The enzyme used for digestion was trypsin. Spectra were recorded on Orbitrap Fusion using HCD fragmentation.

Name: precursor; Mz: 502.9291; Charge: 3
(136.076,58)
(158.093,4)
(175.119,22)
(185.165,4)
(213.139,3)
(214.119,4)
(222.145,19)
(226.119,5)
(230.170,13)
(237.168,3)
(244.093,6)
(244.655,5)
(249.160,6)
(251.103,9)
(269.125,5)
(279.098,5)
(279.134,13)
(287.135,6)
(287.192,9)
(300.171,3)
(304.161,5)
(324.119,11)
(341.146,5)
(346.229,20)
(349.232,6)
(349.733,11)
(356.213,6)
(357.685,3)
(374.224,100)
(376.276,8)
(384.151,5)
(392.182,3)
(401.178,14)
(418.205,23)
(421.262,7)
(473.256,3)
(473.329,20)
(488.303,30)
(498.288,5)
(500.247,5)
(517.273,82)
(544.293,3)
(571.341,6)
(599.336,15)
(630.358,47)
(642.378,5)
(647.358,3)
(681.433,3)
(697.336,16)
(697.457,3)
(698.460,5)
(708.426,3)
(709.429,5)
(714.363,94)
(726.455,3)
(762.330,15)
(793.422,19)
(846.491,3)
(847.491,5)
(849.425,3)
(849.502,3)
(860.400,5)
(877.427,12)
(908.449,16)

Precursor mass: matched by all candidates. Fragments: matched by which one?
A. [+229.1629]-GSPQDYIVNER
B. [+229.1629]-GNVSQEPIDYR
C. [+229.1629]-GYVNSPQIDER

The peptide is [+229.1629]-GSPQDYIVNER (A).

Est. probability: 99%
Labelled peaks:
* 136.08 = immonium Y
* 158.09 = y(1)-NH3
* 175.12 = y(1)
* 214.12 = VN internal
* 226.12 = PQ internal
* 230.17 = cleaved tag
* 244.09 = QD internal
* 251.10 = DY-CO internal
* 279.10 = DY internal
* 287.14 = y(2)-NH3
* 287.19 = b(1)
* 304.16 = y(2)
* 341.15 = PQD internal
* 346.23 = a(2)
* 356.21 = b(2)-H2O
* 374.22 = b(2)
* 392.18 = DYI internal
* 401.18 = y(3)-NH3
* 418.21 = y(3)
* 500.25 = y(4)-NH3
* 517.27 = y(4)
* 571.34 = a(4)
* 599.34 = b(4)
* 630.36 = y(5)
* 697.34 = b(5)-NH3
* 714.36 = b(5)
* 793.42 = y(6)
* 860.40 = b(6)-NH3
* 877.43 = b(6)
* 908.45 = y(7)